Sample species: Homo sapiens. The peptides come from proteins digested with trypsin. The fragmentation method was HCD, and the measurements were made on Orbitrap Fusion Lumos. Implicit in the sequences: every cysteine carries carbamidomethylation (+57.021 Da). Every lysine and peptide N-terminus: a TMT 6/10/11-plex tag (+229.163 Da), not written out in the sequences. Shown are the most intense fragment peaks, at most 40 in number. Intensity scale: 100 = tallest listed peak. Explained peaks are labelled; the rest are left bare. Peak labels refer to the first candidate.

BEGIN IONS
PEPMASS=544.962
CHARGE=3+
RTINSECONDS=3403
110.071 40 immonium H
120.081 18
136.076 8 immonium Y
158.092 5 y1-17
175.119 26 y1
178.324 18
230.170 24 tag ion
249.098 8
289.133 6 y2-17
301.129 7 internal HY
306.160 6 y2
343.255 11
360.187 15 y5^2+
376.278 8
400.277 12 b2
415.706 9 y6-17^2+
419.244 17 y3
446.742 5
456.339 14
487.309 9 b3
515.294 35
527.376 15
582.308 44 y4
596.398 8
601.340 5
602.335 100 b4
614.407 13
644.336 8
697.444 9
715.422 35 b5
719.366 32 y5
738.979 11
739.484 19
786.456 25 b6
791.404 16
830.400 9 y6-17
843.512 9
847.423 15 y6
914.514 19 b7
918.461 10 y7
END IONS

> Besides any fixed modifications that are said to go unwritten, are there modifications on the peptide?
None.

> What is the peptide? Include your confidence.
GISDLAQHYLMR
Certainty: firm

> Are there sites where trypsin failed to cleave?
Missed cleavages: none.

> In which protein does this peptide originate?
T-complex protein 1 subunit gamma (CCT3, P49368), residues 295 to 306.